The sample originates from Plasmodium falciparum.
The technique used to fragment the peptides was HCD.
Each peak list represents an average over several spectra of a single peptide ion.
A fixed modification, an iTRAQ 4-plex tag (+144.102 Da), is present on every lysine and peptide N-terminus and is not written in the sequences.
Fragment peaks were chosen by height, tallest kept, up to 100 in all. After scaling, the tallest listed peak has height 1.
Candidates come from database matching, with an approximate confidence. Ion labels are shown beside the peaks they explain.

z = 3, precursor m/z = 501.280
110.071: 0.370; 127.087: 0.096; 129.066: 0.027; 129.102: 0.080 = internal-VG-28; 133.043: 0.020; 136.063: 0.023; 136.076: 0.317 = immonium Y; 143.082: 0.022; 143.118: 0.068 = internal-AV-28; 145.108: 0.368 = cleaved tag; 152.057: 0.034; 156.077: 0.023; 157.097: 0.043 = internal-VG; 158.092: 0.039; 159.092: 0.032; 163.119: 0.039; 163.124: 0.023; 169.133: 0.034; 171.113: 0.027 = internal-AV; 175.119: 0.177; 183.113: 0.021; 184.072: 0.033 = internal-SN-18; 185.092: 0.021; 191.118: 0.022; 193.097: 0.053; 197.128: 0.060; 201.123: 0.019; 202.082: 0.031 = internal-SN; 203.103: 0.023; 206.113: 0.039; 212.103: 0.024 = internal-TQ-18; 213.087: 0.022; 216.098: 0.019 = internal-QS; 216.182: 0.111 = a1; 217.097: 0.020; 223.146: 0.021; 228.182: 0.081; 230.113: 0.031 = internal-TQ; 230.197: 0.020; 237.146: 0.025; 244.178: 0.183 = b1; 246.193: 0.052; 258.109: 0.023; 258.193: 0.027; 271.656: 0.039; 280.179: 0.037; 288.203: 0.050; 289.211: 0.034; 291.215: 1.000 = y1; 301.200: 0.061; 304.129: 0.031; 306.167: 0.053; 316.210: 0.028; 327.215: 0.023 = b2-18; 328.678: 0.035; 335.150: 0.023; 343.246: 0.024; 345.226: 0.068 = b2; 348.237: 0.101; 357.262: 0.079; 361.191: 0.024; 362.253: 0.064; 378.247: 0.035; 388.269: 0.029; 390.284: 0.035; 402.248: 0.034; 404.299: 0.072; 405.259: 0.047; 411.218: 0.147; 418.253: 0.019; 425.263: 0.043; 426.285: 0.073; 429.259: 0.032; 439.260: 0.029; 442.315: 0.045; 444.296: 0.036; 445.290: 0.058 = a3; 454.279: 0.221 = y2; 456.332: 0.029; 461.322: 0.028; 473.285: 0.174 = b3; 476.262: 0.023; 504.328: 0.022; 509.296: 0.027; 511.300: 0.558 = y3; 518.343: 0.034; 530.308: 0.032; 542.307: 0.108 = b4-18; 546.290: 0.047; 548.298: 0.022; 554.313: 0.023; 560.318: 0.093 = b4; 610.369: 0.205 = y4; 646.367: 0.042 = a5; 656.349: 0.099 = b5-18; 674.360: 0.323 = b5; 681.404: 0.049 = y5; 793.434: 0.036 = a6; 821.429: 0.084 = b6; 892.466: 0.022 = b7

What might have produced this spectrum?
VTQSNFAVGYK
ID confidence: 99%